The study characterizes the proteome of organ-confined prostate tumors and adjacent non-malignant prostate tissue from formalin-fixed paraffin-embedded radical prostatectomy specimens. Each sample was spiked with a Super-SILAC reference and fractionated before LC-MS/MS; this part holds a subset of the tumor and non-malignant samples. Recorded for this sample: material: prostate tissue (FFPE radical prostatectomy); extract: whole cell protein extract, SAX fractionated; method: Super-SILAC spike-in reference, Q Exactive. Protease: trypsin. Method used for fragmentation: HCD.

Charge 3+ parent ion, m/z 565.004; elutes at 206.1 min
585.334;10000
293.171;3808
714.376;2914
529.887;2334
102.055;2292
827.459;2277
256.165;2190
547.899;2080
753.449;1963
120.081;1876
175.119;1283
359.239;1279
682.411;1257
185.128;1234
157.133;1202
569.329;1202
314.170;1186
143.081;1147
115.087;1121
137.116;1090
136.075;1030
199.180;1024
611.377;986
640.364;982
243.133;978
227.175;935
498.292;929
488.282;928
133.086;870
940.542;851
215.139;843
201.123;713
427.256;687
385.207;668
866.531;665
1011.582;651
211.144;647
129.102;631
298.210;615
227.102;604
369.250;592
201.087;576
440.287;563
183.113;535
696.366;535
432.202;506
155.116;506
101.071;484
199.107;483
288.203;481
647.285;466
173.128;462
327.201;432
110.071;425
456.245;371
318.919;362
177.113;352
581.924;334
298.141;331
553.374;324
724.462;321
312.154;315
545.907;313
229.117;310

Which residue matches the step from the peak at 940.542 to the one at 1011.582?
Between the peaks lies a gap of 71.040, matching alanine (A), for which the residue mass is 71.037.

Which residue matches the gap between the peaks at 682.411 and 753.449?
Observed 71.038, residue mass 71.037, matched to alanine (A).

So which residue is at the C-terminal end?
Arginine, written R.

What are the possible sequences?
- AALLAELALLEPEALR (confidence 99%)

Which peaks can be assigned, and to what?
102.055 Imm-E, 115.087 a2, 143.081 b2, 157.133 int(AL-CO), 175.119 y1, 185.128 int(AL), 199.107 int(EP-CO), 199.180 int(LL-CO), 201.087 int(AE), 215.139 int(EL-CO), 227.102 int(EP), 227.175 int(LL), 243.133 int(EL), 256.165 b3, 288.203 y2, 293.171 y5^2, 298.141 int(PEA), 298.210 int(ALL), 314.170 int(LAE), 359.239 y3, 369.250 b4, 385.207 int(AELA), 427.256 int(LLAE), 440.287 b5, 488.282 y4, 569.329 b6, 585.334 y5, 682.411 b7, 696.366 y6-H2O, 714.376 y6, 753.449 b8, 827.459 y7, 866.531 b9, 940.542 y8, 1011.582 y9